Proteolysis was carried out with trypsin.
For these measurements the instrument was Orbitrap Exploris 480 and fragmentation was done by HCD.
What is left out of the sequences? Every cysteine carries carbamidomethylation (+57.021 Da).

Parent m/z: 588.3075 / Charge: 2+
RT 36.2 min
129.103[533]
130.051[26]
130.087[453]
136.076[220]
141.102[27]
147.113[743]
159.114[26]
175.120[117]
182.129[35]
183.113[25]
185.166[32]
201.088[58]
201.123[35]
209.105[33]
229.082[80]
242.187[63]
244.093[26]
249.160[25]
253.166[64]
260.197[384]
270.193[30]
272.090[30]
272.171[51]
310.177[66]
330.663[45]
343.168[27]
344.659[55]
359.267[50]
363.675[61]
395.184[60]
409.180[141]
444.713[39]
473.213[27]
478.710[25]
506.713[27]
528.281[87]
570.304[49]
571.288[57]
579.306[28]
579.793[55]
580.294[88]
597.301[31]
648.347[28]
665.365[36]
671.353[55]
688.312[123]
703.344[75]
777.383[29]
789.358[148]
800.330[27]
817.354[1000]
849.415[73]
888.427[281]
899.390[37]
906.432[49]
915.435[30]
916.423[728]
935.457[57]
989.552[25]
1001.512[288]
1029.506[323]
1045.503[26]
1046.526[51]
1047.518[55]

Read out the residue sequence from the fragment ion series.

The precursor sits at m/z 588.3075 with charge 2+, so the neutral mass is 1174.600 Da.

y-ion ladder, read starting at the C-terminus, from H2O plus a proton (19.018):
y1 147.113: +128.095 = K
y2 260.197: +113.084 = L/I
y3 359.267: +99.070 = V
y5 648.347: +289.080 = possibly C(+57.02) + E
y6 777.383: +129.036 = E
y7 906.432: +129.049 = E
Whole peptide (MH+) minus the last y ion: 269.18 = possibly L/I + R

Beginning at a proton (1.007), read the b ions from the N-terminus:
b2 270.193: +269.186 = possibly L/I + R
b4 528.281: +258.088 = a gap consistent with E + E
b5 688.312: +160.031 = C(+57.02)
b6 817.354: +129.042 = E
b7 916.423: +99.069 = V
b8 1029.506: +113.083 = L/I
Remaining mass between the last b ion and MH+ - H2O: 128.09 = K

Reading, N- to C-terminus: [269.186 Da]EECEVLK (unresolved stretches are given as masses). Mass does not tell L from I, so L stands for either.

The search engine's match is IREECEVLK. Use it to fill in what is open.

The gap of 269.186 is IR, calculated 269.185.
The peptide's calculated mass is 1174.602 Da.

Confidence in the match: 0.99
Labelled peaks:
y1-H2O+ 129.10
y1-NH3+ 130.09
y1+ 147.11
y2-H2O+ 242.19
b2-NH3+ 253.17
y2+ 260.20
b2+ 270.19
b5++ 344.66
y3+ 359.27
b6++ 409.18
y7-H2O++ 444.71
b4+ 528.28
precursor-H2O++ 579.31
precursor-NH3++ 579.79
y5+ 648.35
b5+ 688.31
y6+ 777.38
a6+ 789.36
b6-NH3+ 800.33
b6+ 817.35
a7+ 888.43
b7-NH3+ 899.39
y7+ 906.43
b7+ 916.42
a8+ 1001.51
b8+ 1029.51
y8-NH3+ 1045.50